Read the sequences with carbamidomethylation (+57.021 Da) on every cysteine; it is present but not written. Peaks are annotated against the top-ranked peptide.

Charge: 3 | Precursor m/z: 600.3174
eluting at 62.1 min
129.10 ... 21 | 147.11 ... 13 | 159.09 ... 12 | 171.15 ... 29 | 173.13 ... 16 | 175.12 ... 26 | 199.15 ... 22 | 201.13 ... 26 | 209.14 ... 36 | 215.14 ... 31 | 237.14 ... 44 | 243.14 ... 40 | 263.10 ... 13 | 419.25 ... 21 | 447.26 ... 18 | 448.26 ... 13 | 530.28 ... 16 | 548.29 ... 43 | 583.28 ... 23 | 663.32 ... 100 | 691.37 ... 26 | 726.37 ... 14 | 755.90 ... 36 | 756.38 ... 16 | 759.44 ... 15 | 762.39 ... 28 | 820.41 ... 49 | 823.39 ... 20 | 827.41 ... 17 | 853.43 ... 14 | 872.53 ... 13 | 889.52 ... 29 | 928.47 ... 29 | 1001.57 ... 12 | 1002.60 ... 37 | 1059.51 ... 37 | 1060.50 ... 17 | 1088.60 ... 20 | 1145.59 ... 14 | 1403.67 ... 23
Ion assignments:
mz,ion
175.12,y(1)
215.14,a(2)
243.14,b(2)
726.37,y(6)
827.41,y(7)
928.47,y(8)
1059.51,y(9)
Possible peptides: {"IEVVDAIMTTAQSHQR": 0.90}
Chemical formula: C75H127N23O26S
Mass error: +14.5 ppm
Intensity explained: 19%
Bond coverage: 6 of 15
From protein: ATP-dependent 6-phosphofructokinase, platelet type (PFKP, Q01813)
Position in protein: 195-210
Organism: Homo sapiens
Cleavage: one end was not made by the enzyme
Stretches of unproven order: I1-E2, V3-I7, A11-Q15

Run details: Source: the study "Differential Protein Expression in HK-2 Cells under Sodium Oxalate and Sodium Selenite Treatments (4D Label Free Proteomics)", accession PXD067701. Sample source (organism): Homo sapiens. The sample: strain: HK-2; material: cells; treatment: sodium oxalate. Digestion protease: trypsin. Note that the data were acquired on Q Exactive with HCD fragmentation.